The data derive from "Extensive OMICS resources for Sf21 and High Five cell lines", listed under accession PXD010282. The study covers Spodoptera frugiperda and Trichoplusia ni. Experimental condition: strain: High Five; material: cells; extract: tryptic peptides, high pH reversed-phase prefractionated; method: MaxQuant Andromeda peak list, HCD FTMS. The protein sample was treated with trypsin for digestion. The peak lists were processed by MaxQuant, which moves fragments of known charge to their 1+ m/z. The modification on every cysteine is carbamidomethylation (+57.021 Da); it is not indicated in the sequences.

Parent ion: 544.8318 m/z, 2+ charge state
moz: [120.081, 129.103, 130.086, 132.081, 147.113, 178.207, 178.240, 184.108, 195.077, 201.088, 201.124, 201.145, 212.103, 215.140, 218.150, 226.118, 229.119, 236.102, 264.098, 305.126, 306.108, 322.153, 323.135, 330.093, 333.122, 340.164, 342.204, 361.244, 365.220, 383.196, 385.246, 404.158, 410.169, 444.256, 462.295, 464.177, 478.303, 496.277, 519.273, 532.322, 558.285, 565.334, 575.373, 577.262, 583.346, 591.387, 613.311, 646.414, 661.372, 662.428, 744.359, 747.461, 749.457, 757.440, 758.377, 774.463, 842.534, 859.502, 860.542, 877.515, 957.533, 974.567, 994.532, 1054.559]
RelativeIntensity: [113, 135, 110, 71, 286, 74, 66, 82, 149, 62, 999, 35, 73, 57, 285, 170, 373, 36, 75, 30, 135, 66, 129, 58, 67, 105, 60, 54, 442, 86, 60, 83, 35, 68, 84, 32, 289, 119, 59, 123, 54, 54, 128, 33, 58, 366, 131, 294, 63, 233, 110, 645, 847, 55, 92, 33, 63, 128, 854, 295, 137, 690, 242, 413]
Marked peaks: a2 (201.124) | y8 (860.542) | y7 (747.461) | b2 (229.119) | y6 (646.414) | y1 (147.113) | y1-H2O (129.103) | y5 (575.373) | b5-H2O (496.277) | y1-NH3 (130.086) | y4 (462.295) | y8-H2O (842.534) | b3 (342.204) | y3 (361.244)
Matches:
1. DILTALTTIK, 0.99
Molecular formula: C49H89N11O16; Calculated monoisotopic mass: 1087.6489 Da; Mass error: +0.2 ppm; Cleavages seen: 7 of 9; Measured neutral mass: 1087.649 Da